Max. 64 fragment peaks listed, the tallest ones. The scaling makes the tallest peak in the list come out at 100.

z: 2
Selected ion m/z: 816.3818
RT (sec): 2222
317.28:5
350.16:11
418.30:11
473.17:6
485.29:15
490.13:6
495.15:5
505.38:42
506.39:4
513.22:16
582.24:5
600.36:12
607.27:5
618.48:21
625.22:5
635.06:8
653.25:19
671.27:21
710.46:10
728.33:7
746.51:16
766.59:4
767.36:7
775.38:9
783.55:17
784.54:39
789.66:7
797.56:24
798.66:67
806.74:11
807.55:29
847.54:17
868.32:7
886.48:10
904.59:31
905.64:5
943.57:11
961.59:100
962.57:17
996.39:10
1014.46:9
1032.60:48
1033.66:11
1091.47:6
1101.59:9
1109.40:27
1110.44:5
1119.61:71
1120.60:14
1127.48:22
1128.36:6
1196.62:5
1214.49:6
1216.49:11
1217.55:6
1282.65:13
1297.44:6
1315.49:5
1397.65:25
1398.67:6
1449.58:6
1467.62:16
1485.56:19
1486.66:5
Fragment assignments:
317.28 → y3
350.16 → b3
418.30 → y4
485.29 → a4
495.15 → b4-18
505.38 → y5
506.39 → y5 isotope
513.22 → b4
582.24 → b5-18
600.36 → b5 or y6-18
618.48 → y6
653.25 → b6-18
671.27 → b6
728.33 → b7
746.51 → y7
767.36 → b8-18
807.55 → prec-18^2+
847.54 → y8
868.32 → b9-18
886.48 → b9 or y9-18
904.59 → y9
905.64 → y9 isotope
943.57 → y10-18
961.59 → y10
962.57 → y10 isotope
996.39 → b10-18
1014.46 → b10
1032.60 → y11
1033.66 → y11 isotope
1101.59 → y12-18
1109.40 → b11-18
1119.61 → y12
1120.60 → y12 isotope
1127.48 → b11
1128.36 → b11 isotope
1196.62 → b12-18
1214.49 → b12
1282.65 → y13
1297.44 → b13-18
1315.49 → b13
1397.65 → y14
1398.67 → y14 isotope
1467.62 → b15-18
1485.56 → b15
1486.66 → b15 isotope
Likeliest peptide: SM[Oxidation]DYSAGGTQISTGIK - very strong, 99%
Chemical formula: C67H110N18O27S; Monoisotopic mass: 1630.7509 Da; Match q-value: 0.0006; Protein match: Fibropellin-1 (A0A8W8MEQ3); Protein positions: 255-270; Measured neutral mass: 1630.749 Da; Residues whose order the peaks leave open: S1-M2, G14-I15

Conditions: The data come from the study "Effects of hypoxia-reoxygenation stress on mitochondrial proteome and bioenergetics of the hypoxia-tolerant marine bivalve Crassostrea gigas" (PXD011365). Organism: Magallana gigas. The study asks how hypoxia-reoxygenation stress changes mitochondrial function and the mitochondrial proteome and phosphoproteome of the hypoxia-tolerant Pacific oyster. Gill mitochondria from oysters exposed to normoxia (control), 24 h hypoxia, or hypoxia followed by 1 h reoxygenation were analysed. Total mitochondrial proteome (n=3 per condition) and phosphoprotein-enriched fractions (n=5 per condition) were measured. The protease used was trypsin. Fragmentation used: CID. Low-resolution MS/MS; allow 0.5 m/z on fragment masses.